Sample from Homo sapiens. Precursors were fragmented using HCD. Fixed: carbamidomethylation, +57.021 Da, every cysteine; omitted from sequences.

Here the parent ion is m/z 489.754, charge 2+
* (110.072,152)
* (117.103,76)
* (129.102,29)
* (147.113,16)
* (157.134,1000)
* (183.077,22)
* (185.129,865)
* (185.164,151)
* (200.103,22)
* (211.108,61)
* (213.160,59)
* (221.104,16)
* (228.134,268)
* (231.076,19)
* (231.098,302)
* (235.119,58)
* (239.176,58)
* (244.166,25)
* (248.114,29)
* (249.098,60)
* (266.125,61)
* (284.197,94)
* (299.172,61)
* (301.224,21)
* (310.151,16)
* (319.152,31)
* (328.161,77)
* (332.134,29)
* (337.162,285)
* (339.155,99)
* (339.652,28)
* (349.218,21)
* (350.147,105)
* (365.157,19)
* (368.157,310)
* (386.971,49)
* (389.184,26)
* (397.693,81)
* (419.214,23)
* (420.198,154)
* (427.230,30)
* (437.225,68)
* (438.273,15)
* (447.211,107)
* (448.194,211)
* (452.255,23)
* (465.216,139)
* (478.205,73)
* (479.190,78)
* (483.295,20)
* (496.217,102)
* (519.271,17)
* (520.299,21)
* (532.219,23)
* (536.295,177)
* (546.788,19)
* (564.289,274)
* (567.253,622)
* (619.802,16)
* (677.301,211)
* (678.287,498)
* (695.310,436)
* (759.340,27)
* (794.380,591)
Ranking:
  ALVQAQHPD	almost certain, 99%
Elemental formula: C42H67N13O14; Calculated mass: 977.4930 Da; Bonds covered: 6 of 8; Source protein: Hyaluronidase-1 (HYAL1, Q12794); Protein's organism: Homo sapiens; Residues whose order the peaks leave open: A1-L2, P8-D9
Peak identities: a2 (157.134), b2 (185.129), y5 (567.253), y7 (794.380), y6-NH3 (678.287), y6 (695.310), y3 (368.157), y2 (231.098), int. AQH (337.162), int. VQ (228.134), y6-H2O (677.301), imm H (110.072), int. LV-CO (185.164), y3-H2O (350.147), y4 (496.217), y6-H2O++ (339.155), b3 (284.197), y7++ (397.693), y4-NH3 (479.190), int. QAQ (328.161), y4-H2O (478.205), int. QH (266.125), int. VQA (299.172), int. LV (213.160), int. HP (235.119), int. VQAQ (427.230), y7-NH3++ (389.184), int. QA (200.103), b5 (483.295)